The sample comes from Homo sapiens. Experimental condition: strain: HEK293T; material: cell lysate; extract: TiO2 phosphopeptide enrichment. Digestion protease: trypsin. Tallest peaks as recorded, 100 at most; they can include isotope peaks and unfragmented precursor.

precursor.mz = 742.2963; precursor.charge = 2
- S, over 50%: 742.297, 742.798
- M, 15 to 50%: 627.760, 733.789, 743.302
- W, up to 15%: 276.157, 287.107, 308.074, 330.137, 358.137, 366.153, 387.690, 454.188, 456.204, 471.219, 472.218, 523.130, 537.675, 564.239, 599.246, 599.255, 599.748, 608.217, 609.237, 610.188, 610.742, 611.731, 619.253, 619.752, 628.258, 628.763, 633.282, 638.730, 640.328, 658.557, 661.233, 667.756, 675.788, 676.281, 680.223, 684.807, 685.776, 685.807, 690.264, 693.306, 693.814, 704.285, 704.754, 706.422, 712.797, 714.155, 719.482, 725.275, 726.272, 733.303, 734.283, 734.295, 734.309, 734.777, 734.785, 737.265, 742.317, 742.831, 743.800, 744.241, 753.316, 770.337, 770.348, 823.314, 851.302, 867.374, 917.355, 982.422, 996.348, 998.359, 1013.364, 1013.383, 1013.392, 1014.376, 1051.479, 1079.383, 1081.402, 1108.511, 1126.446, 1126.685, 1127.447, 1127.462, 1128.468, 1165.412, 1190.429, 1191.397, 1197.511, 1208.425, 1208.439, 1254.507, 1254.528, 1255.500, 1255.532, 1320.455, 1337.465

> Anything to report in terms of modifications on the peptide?
Yes. The peptide carries the following: phosphorylation on Y6.

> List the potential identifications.
NDGALY[+79.9663]HNNEEK (0.99)

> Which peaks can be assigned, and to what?
y_2 276.157, b_4 358.137, internal HNN 366.153, b_5-NH3 454.188, b_5 471.219, b_5 13C 472.218, y_9++ 599.246, y_9++ 13C 599.748, y_10-NH3++ 619.253, y_10-NH3++ 13C 619.752, y_10++ 627.760, y_10++ 13C 628.258, y_10++ 13C2 628.763, y_5 633.282, y_11-H2O++ 676.281, parent-H3PO4++ 693.306, parent-H2O++ 733.303, parent-NH3++ 733.789, parent-NH3++ 13C 734.295, parent++ 742.297, parent++ 13C 742.798, parent++ 13C2 743.302, parent++ 13C3 743.800, y_6-NH3 753.316, y_6 770.348, a_7 823.314, b_7 851.302, y_7-NH3 996.348, y_7 1013.364, b_9 1079.383, y_8 1126.446, y_8 13C 1127.447, b_10-H2O 1190.429, b_10-NH3 1191.397, y_9 1197.511, b_10 1208.439, y_10 1254.507, y_10 13C 1255.500, b_11-NH3 1320.455, b_11 1337.465

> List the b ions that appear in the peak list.
b4, b5, b7, b9, b10 and b11.

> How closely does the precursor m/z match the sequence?
Using the theoretical m/z of 742.2961, one obtains an error of +0.3 ppm.

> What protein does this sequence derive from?
SPRY domain-containing protein 7 (SPRYD7, Q5W111), residues 104 to 115.

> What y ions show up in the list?
y2, y5, y6, y7, y8, y9 and y10.